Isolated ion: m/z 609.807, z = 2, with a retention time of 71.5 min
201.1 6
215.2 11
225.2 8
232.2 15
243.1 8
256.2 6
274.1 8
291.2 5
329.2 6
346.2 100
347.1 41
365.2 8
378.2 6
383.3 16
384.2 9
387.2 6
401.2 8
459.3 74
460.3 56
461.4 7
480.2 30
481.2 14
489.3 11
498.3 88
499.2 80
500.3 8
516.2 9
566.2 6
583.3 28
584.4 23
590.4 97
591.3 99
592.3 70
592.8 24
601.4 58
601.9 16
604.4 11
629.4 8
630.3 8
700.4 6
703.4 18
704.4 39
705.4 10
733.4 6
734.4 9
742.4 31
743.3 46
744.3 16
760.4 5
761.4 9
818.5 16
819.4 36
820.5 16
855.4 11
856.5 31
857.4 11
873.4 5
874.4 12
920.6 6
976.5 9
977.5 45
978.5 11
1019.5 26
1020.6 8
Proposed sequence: ELGTDIMINGR (prob. 99%)
PTMs: none; Elemental formula: C50H87N15O18S; Theoretical neutral mass: 1217.6074 Da; Matched intensity: 36%; Protein: Thioredoxin domain-containing protein (AB1Y20_000819, A0AB34K6I6); Protein positions: 188-198; Organism: Prymnesium parvum
Fragment assignments:
201.1 6 unassigned
215.2 11 a2+ or y2-NH3+
225.2 8 b2-H2O+
232.2 15 y2+
243.1 8 b2+
256.2 6 unassigned
274.1 8 unassigned
291.2 5 unassigned
329.2 6 y3-NH3+
346.2 100 y3+
347.1 41 unassigned
365.2 8 unassigned
378.2 6 unassigned
383.3 16 b4-H2O+
384.2 9 unassigned
387.2 6 unassigned
401.2 8 b4+
459.3 74 y4+
460.3 56 unassigned
461.4 7 unassigned
480.2 30 unassigned
481.2 14 unassigned
489.3 11 unassigned
498.3 88 b5-H2O+
499.2 80 unassigned
500.3 8 unassigned
516.2 9 b5+
566.2 6 unassigned
583.3 28 unassigned
584.4 23 unassigned
590.4 97 y5+
591.3 99 unassigned
592.3 70 unassigned
592.8 24 unassigned
601.4 58 unassigned
601.9 16 unassigned
604.4 11 unassigned
629.4 8 b6+
630.3 8 unassigned
700.4 6 unassigned
703.4 18 y6+
704.4 39 unassigned
705.4 10 unassigned
733.4 6 unassigned
734.4 9 unassigned
742.4 31 b7-H2O+
743.3 46 unassigned
744.3 16 unassigned
760.4 5 b7+
761.4 9 unassigned
818.5 16 y7+
819.4 36 unassigned
820.5 16 unassigned
855.4 11 b8-H2O+
856.5 31 unassigned
857.4 11 unassigned
873.4 5 b8+
874.4 12 unassigned
920.6 6 unassigned
976.5 9 y9+
977.5 45 unassigned
978.5 11 unassigned
1019.5 26 unassigned
1020.6 8 unassigned

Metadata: The sample material stems from Prymnesium parvum. The sample: strain: 12B1; material: lyophilized cell pellet; extract: tryptic peptides (urea/SDS lysate). Digestion enzyme: trypsin. Data were collected with CID fragmentation on Orbitrap Fusion. MS2 resolution: low (0.5 m/z tolerance).